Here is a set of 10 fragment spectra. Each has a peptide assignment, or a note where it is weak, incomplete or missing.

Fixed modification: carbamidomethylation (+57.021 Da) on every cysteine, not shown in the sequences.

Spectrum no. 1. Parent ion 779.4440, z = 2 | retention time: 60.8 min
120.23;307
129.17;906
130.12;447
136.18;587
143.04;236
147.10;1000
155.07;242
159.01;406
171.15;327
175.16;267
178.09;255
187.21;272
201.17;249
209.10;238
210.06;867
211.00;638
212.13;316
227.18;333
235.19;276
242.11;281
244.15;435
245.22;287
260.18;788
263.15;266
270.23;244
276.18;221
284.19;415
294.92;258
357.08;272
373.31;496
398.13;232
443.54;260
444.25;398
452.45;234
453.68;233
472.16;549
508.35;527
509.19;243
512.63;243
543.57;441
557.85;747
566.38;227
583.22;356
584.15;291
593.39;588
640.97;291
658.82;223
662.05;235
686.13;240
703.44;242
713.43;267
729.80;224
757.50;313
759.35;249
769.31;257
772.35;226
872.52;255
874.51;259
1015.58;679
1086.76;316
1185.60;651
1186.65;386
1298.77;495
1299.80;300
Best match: SRLDTLAQ[+0.9840]EVALLK (98%)
Taxon: Homo sapiens; Stretches of unproven order: S1-R2, T5-L6, Q8-E9
Peak annotations:
129.17	y_1-H2O
147.10	y_1
227.18	b_2-NH3
242.11	y_2-H2O
244.15	b_2
260.18	y_2
357.08	b_3
373.31	y_3
444.25	y_4
472.16	b_4
508.35	b_9²⁺
543.57	y_5 or y_10²⁺
557.85	b_10²⁺
593.39	b_11²⁺
757.50	b_7
872.52	y_8
1015.58	b_9
1086.76	y_10
1185.60	b_11
1186.65	b_11 iso1
1298.77	b_12
1299.80	b_12 iso1

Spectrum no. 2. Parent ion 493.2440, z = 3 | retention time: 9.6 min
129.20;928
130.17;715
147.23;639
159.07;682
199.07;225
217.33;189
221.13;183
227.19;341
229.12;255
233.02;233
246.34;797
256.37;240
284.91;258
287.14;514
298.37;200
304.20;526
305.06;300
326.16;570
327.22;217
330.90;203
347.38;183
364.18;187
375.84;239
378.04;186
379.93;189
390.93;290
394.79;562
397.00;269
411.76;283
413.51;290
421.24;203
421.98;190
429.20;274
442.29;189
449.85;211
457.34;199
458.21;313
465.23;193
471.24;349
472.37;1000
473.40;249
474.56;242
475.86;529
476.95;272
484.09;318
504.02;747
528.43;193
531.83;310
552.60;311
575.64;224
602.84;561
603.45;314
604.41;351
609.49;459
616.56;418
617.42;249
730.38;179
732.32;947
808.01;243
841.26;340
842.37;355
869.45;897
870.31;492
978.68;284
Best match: FRPSDEHHPEVK (90%)
Stretches of unproven order: F1-R2, P3-D5
Peak annotations:
129.20	y_1-H2O
147.23	y_1
246.34	y_2
304.20	b_2
411.76	b_10³⁺
472.37	y_4
473.40	y_4 iso1
504.02	b_8²⁺
552.60	b_9²⁺
603.45	b_5
609.49	y_5
732.32	b_6
869.45	b_7
870.31	b_7 iso1

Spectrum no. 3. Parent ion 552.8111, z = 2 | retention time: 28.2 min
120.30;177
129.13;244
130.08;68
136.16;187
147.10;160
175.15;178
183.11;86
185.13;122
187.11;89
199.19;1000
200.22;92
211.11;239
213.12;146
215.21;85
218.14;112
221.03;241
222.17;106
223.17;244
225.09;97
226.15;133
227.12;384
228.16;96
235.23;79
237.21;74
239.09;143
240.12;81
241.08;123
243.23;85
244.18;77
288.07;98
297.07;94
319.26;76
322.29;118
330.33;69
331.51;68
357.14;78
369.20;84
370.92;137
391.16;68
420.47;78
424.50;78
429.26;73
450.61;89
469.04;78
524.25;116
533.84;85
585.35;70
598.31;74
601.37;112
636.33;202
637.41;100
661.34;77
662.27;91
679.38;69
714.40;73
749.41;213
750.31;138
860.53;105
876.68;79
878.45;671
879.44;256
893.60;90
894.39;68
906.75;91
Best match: IIELSQ[+0.9840]TTAK (95%)
Taxon: Homo sapiens; Stretches of unproven order: S5-T7
Peak annotations:
129.13	y_1-H2O
147.10	y_1
199.19	a_2
218.14	y_2
227.12	b_2
319.26	y_3
636.33	y_6
637.41	y_6 iso1
749.41	y_7
878.45	y_8
879.44	y_8 iso1

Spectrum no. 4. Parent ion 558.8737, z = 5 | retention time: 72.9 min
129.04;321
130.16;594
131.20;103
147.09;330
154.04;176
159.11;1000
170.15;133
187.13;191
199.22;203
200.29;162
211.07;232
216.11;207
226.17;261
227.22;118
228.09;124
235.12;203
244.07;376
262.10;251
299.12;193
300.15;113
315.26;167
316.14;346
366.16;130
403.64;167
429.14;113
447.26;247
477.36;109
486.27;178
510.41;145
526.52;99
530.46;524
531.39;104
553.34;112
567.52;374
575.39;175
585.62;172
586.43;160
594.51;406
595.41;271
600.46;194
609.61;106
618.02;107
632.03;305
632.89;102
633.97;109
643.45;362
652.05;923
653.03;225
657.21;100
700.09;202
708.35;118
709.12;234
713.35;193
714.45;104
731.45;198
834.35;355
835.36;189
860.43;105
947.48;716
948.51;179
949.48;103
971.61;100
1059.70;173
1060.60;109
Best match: SM[+15.9949]GGKEDLIWELLNQ[+0.9840]AQEHFGKDK (40%); else SM[+15.9949]GGKEDLIWELLN[+0.9840]QAQEHFGKDK (30%); else SM[+15.9949]GGKEDLIWELLNQAQ[+0.9840]EHFGKDK (25%)
Taxon: Homo sapiens
Peak annotations, assuming the first:
129.04	y_1-H2O
147.09	y_1
159.11	imm W
235.12	b_2
262.10	y_2
366.16	y_6²⁺
447.26	y_4
477.36	b_5
530.46	y_9²⁺
567.52	b_10²⁺
594.51	y_5
632.03	b_11²⁺
652.05	y_11²⁺
708.35	y_12²⁺
713.35	y_6-H2O
714.45	y_6-H2O iso1
731.45	y_6
834.35	b_8
835.36	b_8 iso1
860.43	y_7
947.48	b_9
948.51	b_9 iso1

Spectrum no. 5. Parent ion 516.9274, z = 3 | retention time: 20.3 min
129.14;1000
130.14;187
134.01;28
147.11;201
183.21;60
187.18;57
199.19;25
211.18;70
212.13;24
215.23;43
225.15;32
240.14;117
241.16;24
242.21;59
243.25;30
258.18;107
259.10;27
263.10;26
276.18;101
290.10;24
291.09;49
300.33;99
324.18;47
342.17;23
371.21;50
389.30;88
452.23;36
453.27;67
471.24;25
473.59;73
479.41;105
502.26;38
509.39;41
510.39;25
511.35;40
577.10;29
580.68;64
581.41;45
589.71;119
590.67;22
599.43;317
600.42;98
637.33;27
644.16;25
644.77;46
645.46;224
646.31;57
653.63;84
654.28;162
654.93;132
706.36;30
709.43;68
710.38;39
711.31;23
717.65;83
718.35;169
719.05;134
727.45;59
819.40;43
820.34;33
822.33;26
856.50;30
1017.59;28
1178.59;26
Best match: AGLEDECKTLRQ[+0.9840]K (98%)
Taxon: Homo sapiens; Stretches of unproven order: A1-L3, D5-K8, T9-R11
Peak annotations:
129.14	b_2 or y_1-H2O
147.11	y_1
242.21	b_3
258.18	y_2-H2O
276.18	y_2
371.21	b_4
452.23	b_8²⁺
589.71	y_9²⁺
637.33	b_11²⁺
645.46	y_10-H2O²⁺
654.28	y_10²⁺
1178.59	y_9

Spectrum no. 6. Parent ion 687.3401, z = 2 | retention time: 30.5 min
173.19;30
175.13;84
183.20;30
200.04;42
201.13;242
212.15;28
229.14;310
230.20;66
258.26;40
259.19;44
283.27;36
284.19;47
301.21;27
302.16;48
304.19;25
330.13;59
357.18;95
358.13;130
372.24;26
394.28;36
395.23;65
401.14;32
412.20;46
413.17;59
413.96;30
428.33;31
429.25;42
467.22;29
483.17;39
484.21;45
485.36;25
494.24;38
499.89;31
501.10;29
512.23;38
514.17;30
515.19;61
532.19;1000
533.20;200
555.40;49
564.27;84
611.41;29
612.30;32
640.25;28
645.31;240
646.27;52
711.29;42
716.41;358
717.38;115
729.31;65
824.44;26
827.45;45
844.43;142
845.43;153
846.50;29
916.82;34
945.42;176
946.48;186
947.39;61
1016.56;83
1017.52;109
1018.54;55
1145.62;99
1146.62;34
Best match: VEQ[+0.9840]ATQAIPMER (90%); else VEQATQ[+0.9840]AIPMER (5%)
Taxon: Homo sapiens; Stretches of unproven order: V1-E2, P9-M10
Peak annotations, assuming the first:
175.13	y_1
201.13	a_2
229.14	b_2
304.19	y_2
330.13	a_3
358.13	b_3
401.14	a_4
412.20	b_4-NH3
429.25	b_4
512.23	b_5-H2O
514.17	y_4-H2O
515.19	y_4-NH3
532.19	y_4
533.20	y_4 iso1
564.27	y_10-H2O²⁺
640.25	b_6-H2O
645.31	y_5
646.27	y_5 iso1
711.29	b_7-H2O
716.41	y_6
717.38	y_6 iso1
729.31	b_7
824.44	b_8-H2O
827.45	y_7-NH3
844.43	y_7
945.42	y_8
1016.56	y_9
1145.62	y_10
1146.62	y_10 iso1

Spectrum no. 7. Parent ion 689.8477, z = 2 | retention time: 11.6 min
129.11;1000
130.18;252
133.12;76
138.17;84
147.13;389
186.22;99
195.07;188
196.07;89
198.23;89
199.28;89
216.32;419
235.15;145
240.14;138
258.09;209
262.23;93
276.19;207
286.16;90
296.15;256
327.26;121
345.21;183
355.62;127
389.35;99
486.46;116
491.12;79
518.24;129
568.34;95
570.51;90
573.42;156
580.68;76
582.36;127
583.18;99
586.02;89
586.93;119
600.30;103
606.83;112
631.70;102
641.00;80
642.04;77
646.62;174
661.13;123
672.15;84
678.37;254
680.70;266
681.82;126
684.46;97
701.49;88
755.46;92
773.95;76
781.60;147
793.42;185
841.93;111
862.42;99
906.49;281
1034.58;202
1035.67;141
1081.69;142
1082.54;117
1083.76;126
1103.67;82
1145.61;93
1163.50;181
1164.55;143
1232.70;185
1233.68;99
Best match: SKEKLDCELQ[+0.9840]K (99%)
Taxon: Homo sapiens; Stretches of unproven order: none
Peak annotations:
129.11	y_1-H2O
147.13	y_1
198.23	b_2-H2O
216.32	b_2
276.19	y_2
327.26	b_3-H2O
345.21	b_3
389.35	y_3
518.24	y_4
568.34	b_5-H2O
582.36	y_9²⁺
646.62	y_10²⁺
678.37	y_5
684.46	b_6-NH3
701.49	b_6
793.42	y_6
906.49	y_7
1034.58	y_8
1035.67	y_8 iso1
1103.67	b_9
1145.61	y_9-H2O
1163.50	y_9
1164.55	y_9 iso1
1232.70	b_10
1233.68	b_10 iso1

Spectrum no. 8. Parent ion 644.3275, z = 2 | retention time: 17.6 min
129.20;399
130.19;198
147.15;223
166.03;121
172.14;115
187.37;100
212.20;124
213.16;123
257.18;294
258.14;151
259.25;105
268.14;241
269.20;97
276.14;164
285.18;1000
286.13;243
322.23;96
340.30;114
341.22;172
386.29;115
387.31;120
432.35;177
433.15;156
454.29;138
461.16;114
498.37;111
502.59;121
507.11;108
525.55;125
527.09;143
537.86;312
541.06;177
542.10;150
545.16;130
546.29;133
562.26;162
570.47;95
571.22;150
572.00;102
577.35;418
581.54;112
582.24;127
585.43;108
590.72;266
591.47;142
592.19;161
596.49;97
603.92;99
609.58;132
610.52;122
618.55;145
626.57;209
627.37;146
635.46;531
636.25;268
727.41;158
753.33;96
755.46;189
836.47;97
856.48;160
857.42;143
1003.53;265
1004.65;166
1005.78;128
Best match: FHFTHTIQQ[+0.9840]K (70%); else FHFTHTIQ[+0.9840]QK (25%)
Taxon: Homo sapiens
Peak annotations, assuming the first:
129.20	y_1-H2O
147.15	y_1
257.18	a_2
276.14	y_2
285.18	b_2
386.29	y_3-H2O or b_6²⁺
432.35	b_3
635.46	parent-H2O²⁺
753.33	b_6-H2O
755.46	y_6
856.48	y_7
1003.53	y_8
1004.65	y_8 iso1

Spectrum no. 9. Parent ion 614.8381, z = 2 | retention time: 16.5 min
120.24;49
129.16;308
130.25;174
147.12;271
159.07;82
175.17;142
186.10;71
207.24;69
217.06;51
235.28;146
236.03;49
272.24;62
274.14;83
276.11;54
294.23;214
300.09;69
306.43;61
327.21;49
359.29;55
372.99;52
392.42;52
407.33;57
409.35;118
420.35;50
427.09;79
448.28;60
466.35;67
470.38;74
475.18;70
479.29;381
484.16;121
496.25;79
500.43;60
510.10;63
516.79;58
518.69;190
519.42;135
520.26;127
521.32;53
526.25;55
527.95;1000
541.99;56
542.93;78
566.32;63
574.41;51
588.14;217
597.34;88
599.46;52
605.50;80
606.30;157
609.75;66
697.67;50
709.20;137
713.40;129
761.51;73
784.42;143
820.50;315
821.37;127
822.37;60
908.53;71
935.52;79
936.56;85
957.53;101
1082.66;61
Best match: SSPHGKDLLFK (99%)
Taxon: Homo sapiens; Stretches of unproven order: K6-D7
Peak annotations:
120.24	imm F
129.16	y_1-H2O
147.12	y_1 or a_2
175.17	b_2
272.24	b_3
276.11	y_2-H2O
294.23	y_2
407.33	y_3
409.35	b_4
448.28	b_5-H2O
466.35	b_5
479.29	y_8²⁺
527.95	y_9²⁺
566.32	a_6
709.20	b_7
820.50	y_7
821.37	y_7 iso1
935.52	b_9
957.53	y_8
1082.66	b_10

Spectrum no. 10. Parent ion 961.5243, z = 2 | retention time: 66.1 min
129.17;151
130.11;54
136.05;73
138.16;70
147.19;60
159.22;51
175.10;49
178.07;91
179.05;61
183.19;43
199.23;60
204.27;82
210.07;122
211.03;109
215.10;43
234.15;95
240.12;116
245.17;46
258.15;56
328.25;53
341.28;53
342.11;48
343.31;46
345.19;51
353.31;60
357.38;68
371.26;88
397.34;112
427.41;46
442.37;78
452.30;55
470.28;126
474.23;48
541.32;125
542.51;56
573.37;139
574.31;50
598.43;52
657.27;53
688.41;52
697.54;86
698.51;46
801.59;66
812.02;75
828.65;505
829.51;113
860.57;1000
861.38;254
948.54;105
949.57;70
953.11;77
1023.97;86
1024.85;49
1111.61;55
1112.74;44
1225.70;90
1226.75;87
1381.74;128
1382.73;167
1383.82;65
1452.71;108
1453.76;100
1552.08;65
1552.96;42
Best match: KQ[+0.9840]IVAGVNYFLDVELGR (99%)
Taxon: Homo sapiens; Stretches of unproven order: K1-Q2, L15-G16
Peak annotations:
136.05	imm Y
175.10	y_1
215.10	y_2-NH3
240.12	b_2-H2O
258.15	b_2
328.25	y_3-NH3
345.19	y_3
353.31	b_3-H2O
371.26	b_3
397.34	b_8-H2O²⁺
442.37	a_4
452.30	b_4-H2O
470.28	b_4
474.23	y_4
541.32	b_5
542.51	b_5 iso1
573.37	y_5
574.31	y_5 iso1
598.43	b_6
688.41	y_6
697.54	b_7
698.51	b_7 iso1
801.59	y_7
948.54	y_8
949.57	y_8 iso1
1111.61	y_9
1112.74	y_9 iso1
1225.70	y_10
1226.75	y_10 iso1
1381.74	y_12
1452.71	y_13
1453.76	y_13 iso1

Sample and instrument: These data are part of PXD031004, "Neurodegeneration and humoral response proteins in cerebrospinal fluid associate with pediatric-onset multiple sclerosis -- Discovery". Derived from Homo sapiens. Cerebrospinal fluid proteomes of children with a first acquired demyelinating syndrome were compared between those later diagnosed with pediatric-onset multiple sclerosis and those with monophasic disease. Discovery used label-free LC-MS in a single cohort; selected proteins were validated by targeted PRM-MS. Protein cleavage by trypsin. Instrument used: Orbitrap Fusion. Low-resolution MS/MS; allow 0.5 m/z on fragment masses.